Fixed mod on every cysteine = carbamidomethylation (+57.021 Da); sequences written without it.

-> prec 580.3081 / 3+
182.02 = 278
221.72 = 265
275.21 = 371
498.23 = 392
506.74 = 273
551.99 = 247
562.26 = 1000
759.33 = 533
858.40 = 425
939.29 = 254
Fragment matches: 275.21 y_2; 759.33 b_7; 858.40 b_8; 498.23 b_9²⁺; 562.26 b_10²⁺
Candidate sequences:
* KGDQQSDVHQIIDKK: 90%
Calculated mass: 1737.9010 Da
Precursor error: +0.9 ppm
Intensity explained: 67%
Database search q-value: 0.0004
Measured neutral mass: 1737.902 Da

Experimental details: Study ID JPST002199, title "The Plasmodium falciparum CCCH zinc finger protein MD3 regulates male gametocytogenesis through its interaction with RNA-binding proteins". Conditions of this sample: organism: Plasmodium falciparum. The enzyme used for digestion was trypsin. Fragmentation was done with HCD.